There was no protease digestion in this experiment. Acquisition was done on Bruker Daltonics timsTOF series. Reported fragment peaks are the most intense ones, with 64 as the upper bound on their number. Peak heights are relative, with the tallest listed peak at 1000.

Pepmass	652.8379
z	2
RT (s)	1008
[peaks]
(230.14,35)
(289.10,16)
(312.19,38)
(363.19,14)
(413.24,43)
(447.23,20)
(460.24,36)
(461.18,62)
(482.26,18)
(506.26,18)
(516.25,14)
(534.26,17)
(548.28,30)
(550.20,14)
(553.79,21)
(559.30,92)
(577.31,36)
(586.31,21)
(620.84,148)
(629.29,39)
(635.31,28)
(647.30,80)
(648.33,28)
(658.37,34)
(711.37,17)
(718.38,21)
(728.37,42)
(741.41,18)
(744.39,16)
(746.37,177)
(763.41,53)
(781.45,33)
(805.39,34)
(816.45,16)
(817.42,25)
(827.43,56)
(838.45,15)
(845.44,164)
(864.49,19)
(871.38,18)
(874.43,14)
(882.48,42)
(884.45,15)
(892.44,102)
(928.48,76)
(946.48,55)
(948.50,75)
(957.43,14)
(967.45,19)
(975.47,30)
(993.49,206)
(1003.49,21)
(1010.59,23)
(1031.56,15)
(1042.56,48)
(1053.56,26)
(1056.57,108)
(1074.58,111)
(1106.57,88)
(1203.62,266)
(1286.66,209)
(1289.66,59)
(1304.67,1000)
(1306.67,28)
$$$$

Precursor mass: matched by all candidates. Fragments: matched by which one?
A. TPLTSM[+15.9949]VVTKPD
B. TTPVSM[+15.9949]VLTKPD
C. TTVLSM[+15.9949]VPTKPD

The answer is A, TPLTSM[+15.9949]VVTKPD. Ion matches (b and y): 17 for A, 6 for B and 7 for C.

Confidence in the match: 99%
Explained peaks: 1304.67 = precursor; 1203.62 = y(11); 993.49 = y(9); 746.37 = b(7); 845.44 = b(8); 620.84 = precursor-CH4SO++; 1074.58 = b(10); 1056.57 = b(10)-H2O; 892.44 = y(8); 559.30 = y(5); 1106.57 = y(10); 647.30 = b(6); 928.48 = b(9)-H2O; 827.43 = b(8)-H2O; 946.48 = b(9); 1042.56 = y(10)-CH4SO; 413.24 = b(4); 882.48 = b(9)-CH4SO; 728.37 = b(7)-H2O; 629.29 = b(6)-H2O; 312.19 = b(3); 460.24 = y(4); 577.31 = b(11)-H2O++; 658.37 = y(6); 805.39 = y(7); 781.45 = b(8)-CH4SO; 975.47 = y(9)-H2O; 1010.59 = b(10)-CH4SO; 553.79 = y(10)++; 718.38 = a(7); 586.31 = b(11)++; 447.23 = M[+15.9949]VVT internal; 482.26 = b(5)-H2O; 741.41 = y(7)-CH4SO; 874.43 = y(8)-H2O